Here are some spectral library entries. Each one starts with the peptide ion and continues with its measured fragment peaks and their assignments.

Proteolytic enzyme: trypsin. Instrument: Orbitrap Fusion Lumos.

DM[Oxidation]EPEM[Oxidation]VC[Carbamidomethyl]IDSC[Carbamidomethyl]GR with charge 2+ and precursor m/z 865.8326
182.038  51
182.053  27
227.120  25
232.143  26 y2
246.056  29
246.125  22
259.075  26
263.069  62 b2
263.085  32
328.102  32
374.126  56
374.149  27 M[Oxidation]EP internal
392.125  29 b3
479.178  31
479.208  85 y4
479.224  37
479.250  37
485.169  29
594.205  24
594.239  41 y5
670.330  29
707.303  56 y6
707.350  41
845.408  22
846.385  22
850.334  22 y7-NH3
867.458  36
966.371  41
966.391  24
966.432  40 y8
966.458  22
1049.531  24
1178.538  31
1275.507  41 b11-CH4SO
1275.566  100 y11-CH4SO
1275.643  22
1275.702  23
1339.524  31 b11
1340.549  24 b11+i
1404.602  26 y12-CH4SO
Probability: 99%